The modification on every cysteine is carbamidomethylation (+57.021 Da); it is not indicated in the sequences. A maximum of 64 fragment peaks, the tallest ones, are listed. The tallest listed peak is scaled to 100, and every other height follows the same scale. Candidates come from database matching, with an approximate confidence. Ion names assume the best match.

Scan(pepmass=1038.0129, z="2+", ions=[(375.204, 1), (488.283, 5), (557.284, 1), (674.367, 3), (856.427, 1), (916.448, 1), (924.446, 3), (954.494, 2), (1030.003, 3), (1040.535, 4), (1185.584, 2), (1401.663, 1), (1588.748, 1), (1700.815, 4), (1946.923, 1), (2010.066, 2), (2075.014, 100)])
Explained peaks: b4+ (375.204), b5+ (488.283), b6+ (674.367), y17++ (924.446), y9+ (954.494), y12+ (1185.584), y14+ (1401.663), y16+ (1700.815), y18+ (1946.923), precursor+ (2075.014)
Top candidate: GAVFLWDTGSSVGEITGHNK
Probability correct: 90%
Elemental formula: C92H139N25O30
Theoretical neutral mass: 2074.0120 Da
Precursor mass error: -0.3 ppm
Share of listed intensity explained: 90%
Source protein: WD repeat-containing protein 1 (Wdr1, O88342)
Position in protein: 128-147
Peptide ends: one end was not made by the enzyme

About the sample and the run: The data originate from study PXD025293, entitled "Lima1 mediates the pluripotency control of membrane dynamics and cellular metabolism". The sample under study is from Mus musculus. Experimental condition: treatment: proximity-dependent biotinylation of Lima1 interactors; extract: anti-biotin antibody enrichment of biotinylated peptides. Protease used: trypsin. These spectra were measured on timsTOF Pro. Fragment peaks have been charge-reduced to 1+ wherever their charge could be determined.